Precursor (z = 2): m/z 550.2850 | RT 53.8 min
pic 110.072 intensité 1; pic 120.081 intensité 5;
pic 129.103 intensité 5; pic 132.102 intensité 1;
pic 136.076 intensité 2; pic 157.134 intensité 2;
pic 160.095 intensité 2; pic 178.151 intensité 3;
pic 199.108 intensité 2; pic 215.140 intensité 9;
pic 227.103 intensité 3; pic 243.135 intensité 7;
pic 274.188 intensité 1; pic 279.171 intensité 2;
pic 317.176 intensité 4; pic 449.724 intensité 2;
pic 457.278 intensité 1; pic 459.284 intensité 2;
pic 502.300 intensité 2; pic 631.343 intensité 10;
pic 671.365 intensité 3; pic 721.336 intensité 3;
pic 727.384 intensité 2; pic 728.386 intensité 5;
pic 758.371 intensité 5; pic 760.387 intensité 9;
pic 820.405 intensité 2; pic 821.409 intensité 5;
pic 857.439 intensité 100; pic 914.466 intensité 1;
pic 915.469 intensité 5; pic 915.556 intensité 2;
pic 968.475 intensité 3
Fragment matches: 857.439 y7+ | 631.343 y5+ | 760.387 y6+ | 215.140 a2+ | 243.135 b2+ | 227.103 int. EP | 968.475 y8-H2O+ | 502.300 y4+ | 199.108 int. EP-CO | 274.188 y2+
Matches:
- LEPEELDRV, very high
Modified residues: none | Calculated monoisotopic mass: 1098.5557 Da | Matched intensity: 69% | Cleavages seen: 5 of 8 | Protein match: Necdin (NDN, Q99608) | Taxon: Homo sapiens | Precursor neutral mass: 1098.555 Da | Residues whose order the peaks leave open: L1-E2, L6-D7, R8-V9

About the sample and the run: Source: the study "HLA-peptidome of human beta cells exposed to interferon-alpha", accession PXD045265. Organism(s): Homo sapiens. HLA-I immunoprecipitation with W6/32 antibody, peptides eluted in 10% acetic acid, fractionated by RP-HPLC (odd/even pools), analysed on Ultimate 3000 RSLCnano with Fusion Lumos, C18 column, DDA, label-free. Conditions of this sample: strain: ECN90 beta-cell line; material: pancreatic beta cells; treatment: interferon-alpha; fraction: even HPLC fractions pool. Proteolytic digestion was not part of the sample preparation.